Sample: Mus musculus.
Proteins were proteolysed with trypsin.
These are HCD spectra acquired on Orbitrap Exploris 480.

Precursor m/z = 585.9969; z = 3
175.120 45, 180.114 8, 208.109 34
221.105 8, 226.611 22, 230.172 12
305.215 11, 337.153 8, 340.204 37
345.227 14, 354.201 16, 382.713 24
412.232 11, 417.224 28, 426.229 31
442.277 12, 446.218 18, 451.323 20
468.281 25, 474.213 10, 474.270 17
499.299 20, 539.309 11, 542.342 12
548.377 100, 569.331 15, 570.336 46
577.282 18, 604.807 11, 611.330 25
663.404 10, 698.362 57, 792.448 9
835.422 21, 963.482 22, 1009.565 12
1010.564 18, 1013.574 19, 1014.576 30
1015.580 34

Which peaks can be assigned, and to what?
y1 +K[+304.2071] = 451.323; y2 +P = 548.377; y3 +D = 663.404; y4 +E = 792.448; b1 +[+304.2071]-H = 442.277; b2 +G = 499.299; b3 +A = 570.336; b4^2+ +H = 354.201; b5^2+ +G = 382.713; b6^2+ +S = 426.229; b9^2+ +LED = 604.807; b6-H2O^2+ = 417.224; a3 = 542.342; tag ion = 305.215

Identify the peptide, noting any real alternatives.
[+304.2071]-HGAHGSLEDPK[+304.2071] (99%)

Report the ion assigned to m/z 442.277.
The signal at m/z 442.277 corresponds to b1, namely the first residue (H), charge 1+.

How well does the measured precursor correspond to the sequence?
The mass error is +7.3 ppm, as the calculated m/z is 585.9926.